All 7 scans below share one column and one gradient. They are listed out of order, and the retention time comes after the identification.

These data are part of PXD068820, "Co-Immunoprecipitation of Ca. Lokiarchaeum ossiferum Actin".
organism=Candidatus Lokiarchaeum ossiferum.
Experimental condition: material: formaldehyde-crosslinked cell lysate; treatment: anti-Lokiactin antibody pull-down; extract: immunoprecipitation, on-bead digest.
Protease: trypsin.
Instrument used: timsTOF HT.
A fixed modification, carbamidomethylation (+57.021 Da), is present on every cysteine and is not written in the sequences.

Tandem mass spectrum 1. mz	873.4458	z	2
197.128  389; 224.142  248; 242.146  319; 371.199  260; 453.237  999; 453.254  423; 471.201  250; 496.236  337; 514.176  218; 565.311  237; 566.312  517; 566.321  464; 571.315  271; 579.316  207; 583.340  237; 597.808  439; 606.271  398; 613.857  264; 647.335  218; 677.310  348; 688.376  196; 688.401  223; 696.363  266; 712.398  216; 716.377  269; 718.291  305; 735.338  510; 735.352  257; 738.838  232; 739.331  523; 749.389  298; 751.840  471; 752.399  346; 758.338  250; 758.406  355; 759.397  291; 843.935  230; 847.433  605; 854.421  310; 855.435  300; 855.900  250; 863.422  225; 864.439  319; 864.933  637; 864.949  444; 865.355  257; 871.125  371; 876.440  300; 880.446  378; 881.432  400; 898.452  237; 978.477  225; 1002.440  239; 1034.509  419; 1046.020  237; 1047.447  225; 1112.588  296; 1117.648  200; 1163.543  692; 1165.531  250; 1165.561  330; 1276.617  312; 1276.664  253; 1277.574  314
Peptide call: QIEVLEGEITTQEEK 0.99
Peak labels:
- 224.14: b2-H2O
- 242.15: b2
- 371.20: b3
- 453.24: b4-NH3
- 566.32: b5-NH3
- 583.34: b5
- 712.40: b6
- 735.35: y6
- 864.44: precursor-H2O 2+
- 864.93: precursor-NH3 2+
- 880.45: b8-H2O
- 881.43: b8-NH3
- 898.45: b8
- 1034.51: y9
- 1112.59: b10
- 1163.54: y10
- 1276.62: y11
Eluted at 41.4 min

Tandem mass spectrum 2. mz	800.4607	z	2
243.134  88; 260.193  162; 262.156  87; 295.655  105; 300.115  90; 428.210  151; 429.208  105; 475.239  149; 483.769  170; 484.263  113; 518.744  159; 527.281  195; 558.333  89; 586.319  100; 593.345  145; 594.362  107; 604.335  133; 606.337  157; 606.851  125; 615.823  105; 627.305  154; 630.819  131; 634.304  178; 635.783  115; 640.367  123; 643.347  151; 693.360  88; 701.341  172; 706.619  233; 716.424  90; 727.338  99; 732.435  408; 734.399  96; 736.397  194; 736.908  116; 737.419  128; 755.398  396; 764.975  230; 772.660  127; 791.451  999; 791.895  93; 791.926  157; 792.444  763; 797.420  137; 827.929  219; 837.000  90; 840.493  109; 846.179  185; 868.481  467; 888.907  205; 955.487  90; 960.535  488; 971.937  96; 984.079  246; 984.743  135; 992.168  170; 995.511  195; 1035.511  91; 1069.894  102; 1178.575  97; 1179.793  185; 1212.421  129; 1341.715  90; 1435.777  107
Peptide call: KPSDVLDLPFVELK 0.99
Peak labels:
- 260.19: y2
- 428.21: b4
- 527.28: b5
- 586.32: internal PFVEL
- 606.34: b11 2+
- 640.37: b6
- 732.44: y6
- 736.40: y13 2+
- 755.40: b7
- 791.45: precursor-H2O 2+
- 791.93: precursor-NH3 2+
- 868.48: b8
- 960.54: y8
- 1435.78: b13-H2O
Eluted at 58.4 min

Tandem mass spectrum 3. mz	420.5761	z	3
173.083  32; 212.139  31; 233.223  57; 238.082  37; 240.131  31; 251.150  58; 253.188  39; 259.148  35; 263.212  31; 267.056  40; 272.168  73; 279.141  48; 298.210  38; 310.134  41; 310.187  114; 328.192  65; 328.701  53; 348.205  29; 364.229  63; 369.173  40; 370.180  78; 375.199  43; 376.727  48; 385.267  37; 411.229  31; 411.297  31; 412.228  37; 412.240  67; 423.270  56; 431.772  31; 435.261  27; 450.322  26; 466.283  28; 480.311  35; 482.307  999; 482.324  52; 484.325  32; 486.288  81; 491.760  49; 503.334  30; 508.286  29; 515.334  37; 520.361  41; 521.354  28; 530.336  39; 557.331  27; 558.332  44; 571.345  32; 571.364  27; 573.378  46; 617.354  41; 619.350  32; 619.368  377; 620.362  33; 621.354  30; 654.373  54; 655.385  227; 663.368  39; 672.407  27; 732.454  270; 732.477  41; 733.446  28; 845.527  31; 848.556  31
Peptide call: DDAIILHPLPR 0.99
Peak labels:
- 251.15: internal LH
- 272.17: y2
- 298.21: internal AII
- 310.19: y5 2+
- 348.21: internal LHP
- 411.30: internal AIIL
- 423.27: y7 2+
- 482.31: y4
- 515.33: y9 2+
- 619.37: y5
- 732.45: y6
- 845.53: y7
Eluted at 41.7 min

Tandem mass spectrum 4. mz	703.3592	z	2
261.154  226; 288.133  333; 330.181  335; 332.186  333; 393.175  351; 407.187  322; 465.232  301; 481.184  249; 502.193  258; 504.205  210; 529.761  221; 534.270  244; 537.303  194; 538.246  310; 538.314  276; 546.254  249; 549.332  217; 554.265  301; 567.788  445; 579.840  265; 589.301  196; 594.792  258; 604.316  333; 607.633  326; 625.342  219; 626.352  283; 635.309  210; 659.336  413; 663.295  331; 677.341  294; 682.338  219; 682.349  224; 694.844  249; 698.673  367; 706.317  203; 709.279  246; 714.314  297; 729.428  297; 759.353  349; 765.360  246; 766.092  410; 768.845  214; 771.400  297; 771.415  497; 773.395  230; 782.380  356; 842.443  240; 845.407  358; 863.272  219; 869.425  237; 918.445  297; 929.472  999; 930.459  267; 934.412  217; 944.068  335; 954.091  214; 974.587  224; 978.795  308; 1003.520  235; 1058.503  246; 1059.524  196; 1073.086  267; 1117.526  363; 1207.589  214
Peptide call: LSFESAFSYLGGK 0.99
Peak labels:
- 261.15: y3
- 330.18: b3-H2O
- 393.18: internal SAFS
- 465.23: y9 2+
- 529.76: y10 2+
- 537.30: y5
- 546.25: b5-H2O
- 594.79: y11-NH3 2+
- 635.31: b6
- 694.84: precursor-NH3 2+
- 771.40: y7
- 782.38: b7
- 842.44: y8
- 929.47: y9
- 1058.50: y10
Eluted at 57.6 min

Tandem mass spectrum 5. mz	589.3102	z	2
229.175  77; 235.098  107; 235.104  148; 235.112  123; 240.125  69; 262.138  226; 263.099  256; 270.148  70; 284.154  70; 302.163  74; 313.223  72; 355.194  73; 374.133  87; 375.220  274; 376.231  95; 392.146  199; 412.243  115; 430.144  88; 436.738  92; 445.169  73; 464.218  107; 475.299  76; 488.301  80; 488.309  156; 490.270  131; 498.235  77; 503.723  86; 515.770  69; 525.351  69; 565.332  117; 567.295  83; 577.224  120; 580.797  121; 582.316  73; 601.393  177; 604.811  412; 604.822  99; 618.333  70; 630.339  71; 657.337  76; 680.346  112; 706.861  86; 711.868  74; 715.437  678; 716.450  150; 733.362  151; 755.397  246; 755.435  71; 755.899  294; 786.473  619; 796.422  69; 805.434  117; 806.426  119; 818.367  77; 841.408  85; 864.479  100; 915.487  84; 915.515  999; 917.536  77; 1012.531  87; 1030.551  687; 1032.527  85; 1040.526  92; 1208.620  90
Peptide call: FDEANILLDK 0.99
Peak labels:
- 235.10: a2
- 262.14: y2
- 263.10: b2
- 374.13: b3-H2O
- 375.22: y3
- 392.15: b3
- 445.17: b4-H2O
- 488.31: y4
- 515.77: y9 2+
- 577.22: b5
- 580.80: precursor-NH3 2+
- 601.39: y5
- 715.44: y6
- 786.47: y7
- 915.52: y8
- 1012.53: y9-H2O
- 1030.55: y9
Eluted at 44.1 min

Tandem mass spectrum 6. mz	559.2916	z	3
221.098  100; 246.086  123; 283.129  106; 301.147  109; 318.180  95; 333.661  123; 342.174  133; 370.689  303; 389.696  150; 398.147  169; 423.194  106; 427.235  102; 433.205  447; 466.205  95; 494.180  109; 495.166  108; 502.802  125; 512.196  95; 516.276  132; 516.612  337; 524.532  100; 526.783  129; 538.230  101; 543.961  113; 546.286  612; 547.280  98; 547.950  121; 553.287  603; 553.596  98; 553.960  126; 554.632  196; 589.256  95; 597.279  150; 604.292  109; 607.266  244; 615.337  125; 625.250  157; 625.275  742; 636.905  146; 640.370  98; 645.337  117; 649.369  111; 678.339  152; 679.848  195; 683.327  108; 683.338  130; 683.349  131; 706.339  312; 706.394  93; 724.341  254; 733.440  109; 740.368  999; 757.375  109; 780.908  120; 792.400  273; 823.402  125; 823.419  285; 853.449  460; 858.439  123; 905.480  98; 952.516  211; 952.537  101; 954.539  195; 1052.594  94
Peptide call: EHMNLVVIGHIDNGK 0.99
Peak labels:
- 301.15: y3-NH3
- 318.18: y3
- 333.66: y6-NH3 2+
- 342.17: y6 2+
- 370.69: y7 2+
- 398.15: b3
- 427.24: y8 2+
- 433.21: y4
- 494.18: b4-H2O
- 495.17: b4-NH3
- 512.20: b4
- 516.28: y14 3+
- 546.29: y5
- 553.29: precursor-H2O 3+
- 597.28: a5
- 607.27: b5-H2O
- 625.28: b5
- 679.85: b12 2+
- 683.35: y6
- 706.34: b6-H2O
- 724.34: b6
- 740.37: y7
- 823.42: b7
- 853.45: y8
- 952.52: y9
Eluted at 38.1 min

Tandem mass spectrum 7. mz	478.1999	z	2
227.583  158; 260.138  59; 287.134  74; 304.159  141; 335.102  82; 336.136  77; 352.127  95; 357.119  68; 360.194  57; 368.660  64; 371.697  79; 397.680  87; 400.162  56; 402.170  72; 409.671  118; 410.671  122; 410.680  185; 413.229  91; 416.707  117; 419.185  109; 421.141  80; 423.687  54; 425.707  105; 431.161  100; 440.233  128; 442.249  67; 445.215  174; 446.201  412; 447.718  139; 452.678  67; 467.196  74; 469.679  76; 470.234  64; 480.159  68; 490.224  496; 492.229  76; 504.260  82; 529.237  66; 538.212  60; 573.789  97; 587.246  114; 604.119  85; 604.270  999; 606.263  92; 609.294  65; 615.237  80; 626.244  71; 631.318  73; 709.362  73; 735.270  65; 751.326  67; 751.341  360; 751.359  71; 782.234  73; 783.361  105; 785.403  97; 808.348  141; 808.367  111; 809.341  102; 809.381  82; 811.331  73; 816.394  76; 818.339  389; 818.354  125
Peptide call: M(ox)GFNADER 0.99
Peak labels:
- 287.13: y2-NH3
- 304.16: y2
- 352.13: b3
- 419.19: y3
- 446.20: precursor-CH4SO 2+
- 469.68: precursor-NH3 2+
- 490.22: y4
- 587.25: y5-NH3
- 604.27: y5
- 751.34: y6
- 808.37: y7
Eluted at 18.8 min